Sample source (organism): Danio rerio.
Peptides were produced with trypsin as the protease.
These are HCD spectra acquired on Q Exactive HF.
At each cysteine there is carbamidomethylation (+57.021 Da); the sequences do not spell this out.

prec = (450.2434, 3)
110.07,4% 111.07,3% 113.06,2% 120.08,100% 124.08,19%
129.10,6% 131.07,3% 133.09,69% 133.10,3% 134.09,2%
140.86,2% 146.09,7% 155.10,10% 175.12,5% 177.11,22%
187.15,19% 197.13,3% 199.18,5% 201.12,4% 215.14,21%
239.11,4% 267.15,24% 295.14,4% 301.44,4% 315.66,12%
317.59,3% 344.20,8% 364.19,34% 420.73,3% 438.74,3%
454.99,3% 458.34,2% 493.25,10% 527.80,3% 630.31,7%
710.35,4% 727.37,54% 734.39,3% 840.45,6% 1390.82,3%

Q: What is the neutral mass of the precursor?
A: It is 1347.708 Da, since (m/z − 1.00728) × 3 gives that value.

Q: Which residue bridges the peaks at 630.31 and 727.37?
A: Here the gap is 97.06, a match for proline (P) with its residue mass of 97.05.

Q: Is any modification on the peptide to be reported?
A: No modification to report.

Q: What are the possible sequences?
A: FFTIIPHNFGR (99%)

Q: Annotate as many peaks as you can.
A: 175.12 y1, 493.25 y4, 630.31 y5, 315.66 y5++, 727.37 y6, 364.19 y6++, 840.45 y7, 420.73 y7++, 527.80 y9++, 295.14 b2, 267.15 a2, 187.15 internal TI-CO, 197.13 internal TI-H2O, 215.14 internal TI, 110.07 Imm-H, 120.08 Imm-F

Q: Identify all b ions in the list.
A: b2.